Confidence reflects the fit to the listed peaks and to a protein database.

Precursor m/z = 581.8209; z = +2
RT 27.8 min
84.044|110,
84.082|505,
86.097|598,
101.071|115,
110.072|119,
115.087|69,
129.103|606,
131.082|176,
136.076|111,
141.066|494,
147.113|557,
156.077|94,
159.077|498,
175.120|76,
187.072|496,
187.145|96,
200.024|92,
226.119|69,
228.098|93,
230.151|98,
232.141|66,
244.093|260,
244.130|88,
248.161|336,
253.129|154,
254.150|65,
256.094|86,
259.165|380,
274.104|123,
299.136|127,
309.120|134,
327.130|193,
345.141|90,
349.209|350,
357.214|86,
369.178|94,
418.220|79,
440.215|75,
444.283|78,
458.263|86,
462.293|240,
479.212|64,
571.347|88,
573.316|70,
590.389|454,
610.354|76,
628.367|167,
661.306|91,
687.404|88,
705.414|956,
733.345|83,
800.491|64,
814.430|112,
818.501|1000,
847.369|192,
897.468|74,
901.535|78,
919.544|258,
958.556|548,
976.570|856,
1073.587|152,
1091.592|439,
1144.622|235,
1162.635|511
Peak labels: imm K-NH3 = 84.08, imm L/I = 86.10, y1-H2O = 129.10, y1 = 147.11, a2 = 159.08, b2 = 187.07, y2-H2O = 230.15, b3 = 244.09, int(DK) = 244.13, y2 = 248.16, int(DGT-H2O) = 256.09, int(DGT) = 274.10, b4-H2O = 327.13, b4 = 345.14, y3 = 349.21, int(LDK) = 357.21, b5-H2O = 440.22, y4-H2O = 444.28, int(TLDK) = 458.26, y4 = 462.29, y5 = 590.39, y6-H2O = 687.40, y6 = 705.41, y7-H2O = 800.49, b8 = 814.43, y7 = 818.50, b9-H2O = 897.47, y8-H2O = 901.54, y8 = 919.54, y9-H2O = 958.56, y9 = 976.57, y10-H2O = 1073.59, y10 = 1091.59, precursor = 1162.64
Likeliest peptide: ADGTLDKLTTK
Probability: 99%
Lower-ranked matches: -
Error: +2.7 ppm
Bond coverage: 10 of 10
Observed mass: 1161.627 Da
Stretches of unproven order: none

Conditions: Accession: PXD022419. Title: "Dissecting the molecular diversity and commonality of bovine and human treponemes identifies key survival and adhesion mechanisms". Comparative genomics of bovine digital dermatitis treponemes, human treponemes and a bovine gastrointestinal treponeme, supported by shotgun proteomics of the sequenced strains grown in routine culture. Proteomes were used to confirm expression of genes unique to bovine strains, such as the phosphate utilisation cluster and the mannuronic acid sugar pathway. Recorded for this sample: organism: Treponema phagedenis; material: cell pellet. Proteolysis was carried out with trypsin. Mass spectrometer used: Q Exactive.